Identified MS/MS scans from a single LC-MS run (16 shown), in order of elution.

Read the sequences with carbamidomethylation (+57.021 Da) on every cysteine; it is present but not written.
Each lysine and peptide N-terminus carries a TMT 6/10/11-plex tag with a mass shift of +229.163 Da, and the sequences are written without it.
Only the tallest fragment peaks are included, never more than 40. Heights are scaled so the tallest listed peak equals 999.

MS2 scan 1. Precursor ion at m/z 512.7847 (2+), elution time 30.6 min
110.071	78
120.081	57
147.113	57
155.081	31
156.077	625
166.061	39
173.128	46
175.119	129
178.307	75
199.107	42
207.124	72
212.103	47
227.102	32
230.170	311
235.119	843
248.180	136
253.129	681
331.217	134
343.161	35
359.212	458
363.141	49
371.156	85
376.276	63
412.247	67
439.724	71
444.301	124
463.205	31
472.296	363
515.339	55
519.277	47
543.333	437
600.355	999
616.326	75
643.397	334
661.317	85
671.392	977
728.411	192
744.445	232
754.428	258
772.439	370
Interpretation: EIAGATPH (0.99)
Bond coverage: 7 of 7
Source protein: MICOS complex subunit Mic60 (Immt, Q8CAQ8)
Protein positions: 315-322
Measured neutral mass: 1023.555 Da
Cleavage: one end was not made by the enzyme
Stretches of unproven order: none
Peak identities: 110.071 (imm. H), 156.077 (y1), 199.107 (int(TP)), 230.170 (whole tag), 235.119 (y2-H2O), 253.129 (y2), 331.217 (a1), 359.212 (b1), 444.301 (a2), 472.296 (b2), 515.339 (a3), 543.333 (b3), 600.355 (b4), 643.397 (a5), 671.392 (b5), 744.445 (a6), 754.428 (b6-H2O), 772.439 (b6)

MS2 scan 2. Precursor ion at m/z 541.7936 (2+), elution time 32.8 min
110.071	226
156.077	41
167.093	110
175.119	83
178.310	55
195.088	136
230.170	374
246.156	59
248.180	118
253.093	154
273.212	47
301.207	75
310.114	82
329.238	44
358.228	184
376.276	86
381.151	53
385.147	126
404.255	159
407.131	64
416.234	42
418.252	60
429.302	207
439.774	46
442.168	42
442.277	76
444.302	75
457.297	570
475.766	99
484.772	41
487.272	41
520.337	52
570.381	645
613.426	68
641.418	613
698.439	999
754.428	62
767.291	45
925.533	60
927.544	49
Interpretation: AGVLAGHDN (0.99)
Bond coverage: 8 of 8
Measured neutral mass: 1081.573 Da
Cleavage: one end was not made by the enzyme
Stretches of unproven order: none
Peak identities: 110.071 (imm. H), 167.093 (int(GH-CO)), 195.088 (int(GH)), 230.170 (whole tag), 253.093 (int(HD)), 273.212 (a1), 301.207 (b1), 310.114 (int(GHD)), 358.228 (b2), 381.151 (int(AGHD)), 385.147 (y3), 418.252 (b7^2), 429.302 (a3), 442.168 (y4), 457.297 (b3), 475.766 (b8^2), 570.381 (b4), 613.426 (a5), 641.418 (b5), 698.439 (b6)

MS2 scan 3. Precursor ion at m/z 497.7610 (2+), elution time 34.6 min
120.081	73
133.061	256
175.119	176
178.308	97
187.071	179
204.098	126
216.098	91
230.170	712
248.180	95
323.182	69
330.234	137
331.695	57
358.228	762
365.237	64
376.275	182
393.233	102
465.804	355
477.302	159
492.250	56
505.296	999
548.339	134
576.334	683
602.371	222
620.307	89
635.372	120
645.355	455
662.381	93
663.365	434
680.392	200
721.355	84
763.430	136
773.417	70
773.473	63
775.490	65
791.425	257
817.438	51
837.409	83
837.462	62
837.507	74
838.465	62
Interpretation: QFASQAN (0.99)
Bond coverage: 6 of 6
Source protein: Alpha-actinin-4 (Actn4, P57780)
Protein positions: 654-660
Measured neutral mass: 993.507 Da
Cleavage: one end was not made by the enzyme
Stretches of unproven order: none
Peak identities: 120.081 (imm. F), 133.061 (y1), 187.071 (y2-NH3), 204.098 (y2), 216.098 (int(SQ)), 230.170 (whole tag), 330.234 (a1), 358.228 (b1), 477.302 (a2), 505.296 (b2), 548.339 (a3), 576.334 (b3), 635.372 (a4), 645.355 (b4-H2O), 663.365 (b4), 763.430 (a5), 773.417 (b5-H2O), 791.425 (b5)

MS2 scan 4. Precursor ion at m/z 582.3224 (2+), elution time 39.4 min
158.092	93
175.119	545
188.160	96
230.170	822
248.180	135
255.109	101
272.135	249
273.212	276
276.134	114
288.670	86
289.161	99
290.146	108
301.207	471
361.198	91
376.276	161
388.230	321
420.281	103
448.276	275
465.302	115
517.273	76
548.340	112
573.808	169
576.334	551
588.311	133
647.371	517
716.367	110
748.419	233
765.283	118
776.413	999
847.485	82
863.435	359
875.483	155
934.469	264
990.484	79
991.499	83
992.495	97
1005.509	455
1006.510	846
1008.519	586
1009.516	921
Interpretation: AFQAEVNR (0.99)
Bond coverage: 7 of 7
Source protein: Endoplasmin (Hsp90b1, P08113)
Protein positions: 77-84
Measured neutral mass: 1162.630 Da
Cleavage: one end was not made by the enzyme
Stretches of unproven order: none
Peak identities: 158.092 (y1-NH3), 175.119 (y1), 230.170 (whole tag), 272.135 (y2-NH3), 273.212 (a1), 276.134 (int(FQ)), 289.161 (y2), 301.207 (b1), 388.230 (y3), 420.281 (a2), 448.276 (b2), 517.273 (y4), 548.340 (a3), 573.808 (p-NH3^2), 576.334 (b3), 588.311 (y5), 647.371 (b4), 716.367 (y6), 748.419 (a5), 776.413 (b5), 847.485 (a6), 863.435 (y7), 875.483 (b6)

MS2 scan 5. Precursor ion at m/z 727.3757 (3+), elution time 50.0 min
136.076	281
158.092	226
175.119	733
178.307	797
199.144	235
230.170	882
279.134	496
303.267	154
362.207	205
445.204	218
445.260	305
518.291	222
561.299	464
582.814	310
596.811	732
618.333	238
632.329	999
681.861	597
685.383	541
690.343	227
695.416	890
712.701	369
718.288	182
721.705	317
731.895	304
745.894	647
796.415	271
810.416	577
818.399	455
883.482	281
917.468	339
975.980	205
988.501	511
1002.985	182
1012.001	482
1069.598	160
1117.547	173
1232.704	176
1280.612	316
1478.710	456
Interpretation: SQTRPTYEAVQEVTGER (0.99)
Bond coverage: 10 of 16
Measured neutral mass: 2179.105 Da
Cleavage: one end was not made by the enzyme
Stretches of unproven order: S1-Q2, T3-R4, P5-T6, V13-E16
Peak identities: 136.076 (imm. Y), 158.092 (y1-NH3), 175.119 (y1), 230.170 (whole tag), 445.204 (y4-NH3), 445.260 (b2), 561.299 (y5), 596.811 (b8^2), 632.329 (b9^2), 681.861 (b10^2), 685.383 (b4-NH3), 690.343 (y6), 721.705 (p-NH3^3), 745.894 (b11^2), 810.416 (b12^2), 818.399 (y7), 883.482 (b6-NH3), 917.468 (y8), 988.501 (y9), 1117.547 (y10), 1280.612 (y11), 1478.710 (y13)

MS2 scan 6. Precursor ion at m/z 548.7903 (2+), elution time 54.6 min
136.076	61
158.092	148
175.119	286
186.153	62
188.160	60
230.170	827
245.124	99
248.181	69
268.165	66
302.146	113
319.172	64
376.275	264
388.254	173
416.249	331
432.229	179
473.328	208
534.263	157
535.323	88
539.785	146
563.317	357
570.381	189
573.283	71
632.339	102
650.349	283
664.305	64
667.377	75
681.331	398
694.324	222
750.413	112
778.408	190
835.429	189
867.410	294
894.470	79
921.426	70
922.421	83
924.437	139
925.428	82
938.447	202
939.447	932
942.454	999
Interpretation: WFSQGSR (0.99)
Bond coverage: 6 of 6
Measured neutral mass: 1095.566 Da
Stretches of unproven order: none
Peak identities: 158.092 (y1-NH3), 175.119 (y1), 230.170 (whole tag), 245.124 (y2-NH3), 302.146 (y3-NH3), 319.172 (y3), 388.254 (a1), 416.249 (b1), 534.263 (y5), 535.323 (a2), 539.785 (p-H2O^2), 563.317 (b2), 632.339 (b3-H2O), 650.349 (b3), 664.305 (y6-NH3), 681.331 (y6), 750.413 (a4), 778.408 (b4), 835.429 (b5)

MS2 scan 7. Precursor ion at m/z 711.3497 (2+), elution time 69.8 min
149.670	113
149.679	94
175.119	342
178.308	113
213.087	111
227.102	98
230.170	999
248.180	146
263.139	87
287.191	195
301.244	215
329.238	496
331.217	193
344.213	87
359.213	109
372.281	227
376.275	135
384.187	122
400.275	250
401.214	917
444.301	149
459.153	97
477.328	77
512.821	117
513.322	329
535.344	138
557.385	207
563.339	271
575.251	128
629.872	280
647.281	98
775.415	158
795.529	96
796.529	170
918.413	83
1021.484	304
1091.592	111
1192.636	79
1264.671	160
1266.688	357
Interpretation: GLYPDMDPER (0.99)
Bond coverage: 6 of 9
Source protein: Uroporphyrinogen decarboxylase (Urod, P70697)
Protein positions: 340-349
Measured neutral mass: 1420.685 Da
Cleavage: one end was not made by the enzyme
Stretches of unproven order: P4-D5, M6-D7, P8-E9
Peak identities: 175.119 (y1), 230.170 (whole tag), 287.191 (b1), 372.281 (a2), 384.187 (y3-NH3), 400.275 (b2), 401.214 (y3), 459.153 (int(PDMD)), 535.344 (a3), 563.339 (b3), 647.281 (y5), 775.415 (b5), 1021.484 (b7)

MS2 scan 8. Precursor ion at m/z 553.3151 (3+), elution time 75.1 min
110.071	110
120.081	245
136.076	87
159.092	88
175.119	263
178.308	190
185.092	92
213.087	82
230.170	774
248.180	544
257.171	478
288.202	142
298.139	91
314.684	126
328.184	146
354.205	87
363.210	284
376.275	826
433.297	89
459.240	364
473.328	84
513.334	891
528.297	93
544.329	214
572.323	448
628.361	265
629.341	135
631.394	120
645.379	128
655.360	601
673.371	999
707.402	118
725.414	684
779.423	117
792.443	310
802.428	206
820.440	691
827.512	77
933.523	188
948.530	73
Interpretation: DNLTFLPDHK (0.99)
Bond coverage: 8 of 9
Source protein: Cadherin-related family member 5 (Cdhr5, Q8VHF2)
Protein positions: 686-695
Measured neutral mass: 1656.923 Da
Cleavage: one end was not made by the enzyme
Stretches of unproven order: D1-N2
Peak identities: 110.071 (imm. H), 120.081 (imm. F), 185.092 (int(PD-CO)), 213.087 (int(PD)), 230.170 (whole tag), 257.171 (y2^2), 314.684 (y3^2), 354.205 (y4-H2O^2), 363.210 (y4^2), 376.275 (y1), 459.240 (b2), 513.334 (y2), 544.329 (a3), 572.323 (b3), 628.361 (y3), 645.379 (a4), 655.360 (b4-H2O), 673.371 (b4), 707.402 (y4-H2O), 725.414 (y4), 792.443 (a5), 802.428 (b5-H2O), 820.440 (b5), 933.523 (b6)

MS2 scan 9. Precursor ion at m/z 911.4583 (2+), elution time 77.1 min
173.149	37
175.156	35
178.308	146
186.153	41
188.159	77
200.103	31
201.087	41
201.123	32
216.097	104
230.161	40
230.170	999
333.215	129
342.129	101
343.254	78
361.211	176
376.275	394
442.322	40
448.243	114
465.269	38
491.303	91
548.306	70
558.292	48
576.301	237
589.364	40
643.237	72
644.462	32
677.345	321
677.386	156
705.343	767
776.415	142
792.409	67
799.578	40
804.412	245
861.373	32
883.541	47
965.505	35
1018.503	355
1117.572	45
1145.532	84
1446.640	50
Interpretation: MSQEVPEDWDK (0.99)
Bond coverage: 9 of 10
Source protein: Protein disulfide-isomerase (P4hb, P09103)
Protein positions: 358-368
Measured neutral mass: 1820.902 Da
Cleavage: one end was not made by the enzyme
Stretches of unproven order: P6-E7
Peak identities: 216.097 (int(SQ)), 230.170 (whole tag), 333.215 (a1), 342.129 (int(PED)), 361.211 (b1), 376.275 (y1), 448.243 (b2), 491.303 (y2), 548.306 (a3), 558.292 (b3-H2O), 576.301 (b3), 643.237 (int(PEDWD)), 677.345 (a4), 677.386 (y3), 705.343 (b4), 776.415 (a5), 792.409 (y4), 804.412 (b5), 1018.503 (y6), 1117.572 (y7), 1145.532 (b8), 1446.640 (b10)

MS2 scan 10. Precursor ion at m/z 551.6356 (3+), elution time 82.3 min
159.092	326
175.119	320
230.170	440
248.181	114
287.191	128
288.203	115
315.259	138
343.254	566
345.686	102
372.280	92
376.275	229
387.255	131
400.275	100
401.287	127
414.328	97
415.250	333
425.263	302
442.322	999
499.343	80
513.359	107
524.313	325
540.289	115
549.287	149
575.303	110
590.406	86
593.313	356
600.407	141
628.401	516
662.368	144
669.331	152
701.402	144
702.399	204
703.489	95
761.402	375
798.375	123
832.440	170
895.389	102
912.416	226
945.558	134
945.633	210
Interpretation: LVWINEEDHLR (0.99)
Bond coverage: 10 of 10
Source protein: Creatine kinase B-type (Ckb, Q04447)
Protein positions: 226-236
Measured neutral mass: 1651.885 Da
Cleavage: one end was not made by the enzyme
Stretches of unproven order: none
Peak identities: 159.092 (imm. W), 175.119 (y1), 230.170 (whole tag), 288.203 (y2), 315.259 (a1), 343.254 (b1), 414.328 (a2), 425.263 (y3), 442.322 (b2), 540.289 (y4), 600.407 (a3), 628.401 (b3), 669.331 (y5), 798.375 (y6), 895.389 (y7-NH3), 912.416 (y7)

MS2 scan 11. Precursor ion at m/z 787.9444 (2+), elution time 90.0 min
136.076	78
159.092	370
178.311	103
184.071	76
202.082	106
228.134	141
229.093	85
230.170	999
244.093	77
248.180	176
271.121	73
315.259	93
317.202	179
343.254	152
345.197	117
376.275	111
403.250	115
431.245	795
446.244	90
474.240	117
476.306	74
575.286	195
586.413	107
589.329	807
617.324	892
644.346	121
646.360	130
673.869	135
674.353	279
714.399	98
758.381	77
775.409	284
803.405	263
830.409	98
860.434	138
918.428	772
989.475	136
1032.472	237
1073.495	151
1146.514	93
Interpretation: DETVWEKPL (0.99)
Bond coverage: 7 of 8
Measured neutral mass: 1573.874 Da
Cleavage: one end was not made by the enzyme
Stretches of unproven order: P8-L9
Peak identities: 159.092 (imm. W), 230.170 (whole tag), 317.202 (a1), 345.197 (b1), 446.244 (a2), 474.240 (b2), 575.286 (b3), 586.413 (y3), 646.360 (a4), 673.869 (b7^2), 674.353 (b4), 860.434 (b5), 989.475 (b6)

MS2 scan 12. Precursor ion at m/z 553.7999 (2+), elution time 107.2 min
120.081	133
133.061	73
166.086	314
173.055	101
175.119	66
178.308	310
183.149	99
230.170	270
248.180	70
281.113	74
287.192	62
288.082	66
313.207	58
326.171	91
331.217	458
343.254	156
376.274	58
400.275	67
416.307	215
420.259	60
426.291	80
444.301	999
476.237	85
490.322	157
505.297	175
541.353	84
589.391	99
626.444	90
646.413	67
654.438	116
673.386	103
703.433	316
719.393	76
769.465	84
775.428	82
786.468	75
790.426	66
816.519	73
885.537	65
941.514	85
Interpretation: TIPIDGDF (0.99)
Bond coverage: 7 of 7
Source protein: Aldehyde dehydrogenase, mitochondrial (Aldh2, P47738)
Protein positions: 162-169
Measured neutral mass: 1105.585 Da
Cleavage: one end was not made by the enzyme
Stretches of unproven order: none
Peak identities: 120.081 (imm. F), 166.086 (y1), 173.055 (int(DG)), 230.170 (whole tag), 281.113 (y2), 288.082 (int(DGD)), 326.171 (int(PID)), 331.217 (b1), 416.307 (a2), 426.291 (b2-H2O), 444.301 (b2), 541.353 (b3), 626.444 (a4), 654.438 (b4), 769.465 (b5), 941.514 (b7)

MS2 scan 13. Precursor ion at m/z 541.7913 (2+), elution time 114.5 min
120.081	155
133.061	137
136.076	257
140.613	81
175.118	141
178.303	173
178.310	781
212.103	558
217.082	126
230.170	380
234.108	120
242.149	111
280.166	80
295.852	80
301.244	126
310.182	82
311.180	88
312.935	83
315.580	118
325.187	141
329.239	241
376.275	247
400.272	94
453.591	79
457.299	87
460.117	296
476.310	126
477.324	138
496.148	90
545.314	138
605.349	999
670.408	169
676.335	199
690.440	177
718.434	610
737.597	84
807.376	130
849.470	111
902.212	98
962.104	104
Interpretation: VFELMTN (0.99)
Bond coverage: 6 of 6
Source protein: Proteasome activator complex subunit 1 (Psme1, P97371)
Protein positions: 156-162
Measured neutral mass: 1081.568 Da
Cleavage: one end was not made by the enzyme
Stretches of unproven order: none
Peak identities: 120.081 (imm. F), 133.061 (y1), 217.082 (y2-NH3), 230.170 (whole tag), 234.108 (y2), 301.244 (a1), 329.239 (b1), 476.310 (b2), 605.349 (b3), 690.440 (a4), 718.434 (b4), 849.470 (b5)

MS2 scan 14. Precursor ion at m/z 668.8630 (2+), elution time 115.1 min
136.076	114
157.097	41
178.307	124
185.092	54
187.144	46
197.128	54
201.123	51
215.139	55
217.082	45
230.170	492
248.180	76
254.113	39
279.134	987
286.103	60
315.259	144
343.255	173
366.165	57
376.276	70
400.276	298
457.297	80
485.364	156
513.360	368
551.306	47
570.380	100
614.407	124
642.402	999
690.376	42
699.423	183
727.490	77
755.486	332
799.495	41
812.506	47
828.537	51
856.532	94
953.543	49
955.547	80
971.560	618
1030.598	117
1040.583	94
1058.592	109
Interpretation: IGIELTDSPY (0.99)
Bond coverage: 8 of 9
Source protein: Phosphoenolpyruvate carboxykinase, cytosolic [GTP] (Pck1, Q9Z2V4)
Protein positions: 156-165
Measured neutral mass: 1335.711 Da
Cleavage: one end was not made by the enzyme
Stretches of unproven order: P9-Y10
Peak identities: 136.076 (imm. Y), 157.097 (int(SP-CO)), 185.092 (int(SP)), 187.144 (int(LT-CO)), 197.128 (int(LT-H2O)), 215.139 (int(LT)), 217.082 (int(TD)), 230.170 (whole tag), 279.134 (y2), 315.259 (a1), 343.255 (b1), 366.165 (y3), 400.276 (b2), 485.364 (a3), 513.360 (b3), 614.407 (a4), 642.402 (b4), 727.490 (a5), 755.486 (b5), 828.537 (a6), 856.532 (b6), 953.543 (b7-H2O), 971.560 (b7), 1030.598 (a8), 1040.583 (b8-H2O), 1058.592 (b8)

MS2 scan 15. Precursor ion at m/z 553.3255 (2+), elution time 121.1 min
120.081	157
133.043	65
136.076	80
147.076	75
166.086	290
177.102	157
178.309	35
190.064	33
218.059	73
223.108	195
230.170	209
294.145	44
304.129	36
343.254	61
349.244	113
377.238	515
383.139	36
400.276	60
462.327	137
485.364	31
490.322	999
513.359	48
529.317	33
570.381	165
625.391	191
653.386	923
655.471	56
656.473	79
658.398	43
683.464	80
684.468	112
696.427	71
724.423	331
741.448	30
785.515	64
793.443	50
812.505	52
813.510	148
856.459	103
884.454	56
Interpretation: LGLGLEFQ (0.90)
Bond coverage: 7 of 7
Source protein: Non-selective voltage-gated ion channel VDAC1 (Vdac1, Q60932)
Protein positions: 288-295
Measured neutral mass: 1104.636 Da
Cleavage: one end was not made by the enzyme
Stretches of unproven order: none
Peak identities: 120.081 (imm. F), 147.076 (y1), 230.170 (whole tag), 294.145 (y2), 343.254 (b1), 400.276 (b2), 485.364 (a3), 513.359 (b3), 570.381 (b4), 655.471 (a5), 683.464 (b5), 812.505 (b6)

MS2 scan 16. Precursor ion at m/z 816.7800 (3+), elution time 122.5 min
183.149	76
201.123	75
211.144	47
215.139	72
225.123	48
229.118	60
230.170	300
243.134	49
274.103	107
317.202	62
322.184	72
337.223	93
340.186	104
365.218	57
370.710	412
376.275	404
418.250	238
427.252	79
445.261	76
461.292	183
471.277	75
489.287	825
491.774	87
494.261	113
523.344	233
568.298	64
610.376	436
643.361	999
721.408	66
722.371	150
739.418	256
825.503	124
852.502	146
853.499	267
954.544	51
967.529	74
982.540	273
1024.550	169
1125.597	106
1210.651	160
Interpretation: STAPGPLELDLTGDLESFK (0.99)
Bond coverage: 15 of 18
Source protein: Rho GDP-dissociation inhibitor 1 (Arhgdia, Q99PT1)
Protein positions: 80-98
Measured neutral mass: 2447.318 Da
Cleavage: one end was not made by the enzyme
Stretches of unproven order: P4-G5, P6-L7, L9-D10
Peak identities: 183.149 (int(PL-CO)), 201.123 (int(LD-CO)), 211.144 (int(PL)), 215.139 (int(LT)), 225.123 (int(LE-H2O)), 229.118 (int(LD)), 230.170 (whole tag), 243.134 (int(LE)), 274.103 (int(TGD)), 317.202 (b1), 340.186 (int(PLE)), 365.218 (int(PGPL)), 376.275 (y1), 418.250 (b2), 461.292 (a3), 471.277 (b3-H2O), 489.287 (b3), 494.261 (int(PGPLE)), 523.344 (y2), 568.298 (int(PLELD)), 610.376 (y3), 643.361 (b5), 721.408 (y4-H2O), 739.418 (y4), 825.503 (a7), 852.502 (y5), 853.499 (b7), 954.544 (a8), 967.529 (y6), 982.540 (b8), 1024.550 (y7), 1125.597 (y8), 1210.651 (b10)

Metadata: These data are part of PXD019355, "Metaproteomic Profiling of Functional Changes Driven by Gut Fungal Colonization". The sample was obtained from Mus musculus. Conditions of this sample: material: jejunal tissue. Proteolysis: trypsin. The mass spectrometer used was Orbitrap Fusion Lumos, with HCD as the fragmentation method.